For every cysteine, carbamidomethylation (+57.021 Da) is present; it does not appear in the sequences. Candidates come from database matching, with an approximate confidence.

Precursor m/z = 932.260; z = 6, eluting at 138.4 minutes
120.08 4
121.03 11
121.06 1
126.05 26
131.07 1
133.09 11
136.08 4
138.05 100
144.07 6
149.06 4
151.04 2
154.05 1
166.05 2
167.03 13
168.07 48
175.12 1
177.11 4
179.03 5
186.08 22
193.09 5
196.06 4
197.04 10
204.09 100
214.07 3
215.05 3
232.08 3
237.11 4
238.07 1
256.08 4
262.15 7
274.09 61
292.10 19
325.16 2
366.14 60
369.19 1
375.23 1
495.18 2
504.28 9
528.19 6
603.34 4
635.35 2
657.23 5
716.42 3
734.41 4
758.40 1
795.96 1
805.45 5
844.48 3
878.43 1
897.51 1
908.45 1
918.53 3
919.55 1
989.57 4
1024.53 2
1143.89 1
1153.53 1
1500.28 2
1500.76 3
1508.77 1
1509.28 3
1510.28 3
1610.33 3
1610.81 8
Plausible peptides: {"VVHAVEVALATFNAESNGSYLQLVEISR with an N-glycan of about 2571 Da, composition not settled, taking the precursor as the M+1 isotope peak": "90%"}
Precursor neutral mass: 5587.516 Da
Assigned peaks:
| m/z | ion |
|---|---|
| 120.08 | imm F |
| 136.08 | imm Y |
| 138.05 | ox HexNAc fragment |
| 144.07 | ox HexNAc fragment |
| 168.07 | ox HexNAc-2H2O |
| 175.12 | y1 |
| 186.08 | ox HexNAc-H2O |
| 204.09 | ox HexNAc |
| 262.15 | y2 |
| 274.09 | ox NeuAc-H2O |
| 292.10 | ox NeuAc |
| 366.14 | ox HexHexNAc |
| 375.23 | y3 |
| 504.28 | y4 |
| 528.19 | ox Hex2HexNAc |
| 603.34 | y5 |
| 635.35 | b6 |
| 657.23 | ox HexHexNAcNeuAc |
| 716.42 | y6 |
| 734.41 | b7 |
| 805.45 | b8 |
| 844.48 | y7 |
| 918.53 | b9 |
| 989.57 | b10 |
| 1508.77 | Y0^2+ |
| 1509.28 | Y0^2+ M+1 |
| 1610.33 | Y1^2+ |

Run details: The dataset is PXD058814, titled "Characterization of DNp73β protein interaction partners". Organism(s): Homo sapiens. The sample: strain: Saos-2; material: cells; genotype: adenoviral overexpression of DNp73beta; extract: co-immunoprecipitate. Proteins were cut into peptides with trypsin. Peptides were fragmented with HCD and the spectra were recorded on Q Exactive HF.